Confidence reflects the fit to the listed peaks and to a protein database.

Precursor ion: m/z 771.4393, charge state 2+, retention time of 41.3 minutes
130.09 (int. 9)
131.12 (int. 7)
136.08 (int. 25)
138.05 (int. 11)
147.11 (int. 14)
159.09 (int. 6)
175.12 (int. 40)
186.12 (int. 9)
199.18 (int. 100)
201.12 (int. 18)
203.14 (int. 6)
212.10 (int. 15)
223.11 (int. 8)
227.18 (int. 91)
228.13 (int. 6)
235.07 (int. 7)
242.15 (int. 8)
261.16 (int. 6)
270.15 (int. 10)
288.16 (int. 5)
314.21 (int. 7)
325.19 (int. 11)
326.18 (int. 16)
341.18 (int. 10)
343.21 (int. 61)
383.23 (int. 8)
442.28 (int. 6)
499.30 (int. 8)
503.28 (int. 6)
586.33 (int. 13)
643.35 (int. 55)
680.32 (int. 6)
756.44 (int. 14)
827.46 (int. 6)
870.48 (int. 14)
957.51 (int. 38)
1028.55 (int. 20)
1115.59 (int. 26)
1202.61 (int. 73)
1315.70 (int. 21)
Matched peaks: y1 at 175.12, y3 at 343.21, y4 at 442.28, y5 at 499.30, y6 at 586.33, y7 at 643.35, y8 at 756.44, y9 at 870.48, y10 at 957.51, y11 at 1028.55, y12 at 1115.59, y13 at 1202.61, y14 at 1315.70, b2 at 227.18, y3-NH3 at 326.18, a2 at 199.18, internal IS at 201.12, internal NL at 228.13, internal ISS-H2O at 270.15, internal ISS at 288.16, internal LIS at 314.21, internal GVPA at 325.19, internal SGVP at 341.18
What it could be:
1. LLISSASNLGSGVPAR [high]
Chemical formula: C66H116N20O22; Backbone bonds with an ion: 13 of 15; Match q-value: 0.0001; Precursor neutral mass: 1540.864 Da

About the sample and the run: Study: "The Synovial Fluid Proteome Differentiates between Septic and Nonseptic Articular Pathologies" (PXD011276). Taxonomy: Equus caballus. Conditions of this sample: material: synovial fluid; health: healthy; collection: post mortem, abattoir; extract: ProteoMiner low-abundance protein enrichment, on-bead tryptic digest. Cleaved with trypsin. Instrument: Q Exactive.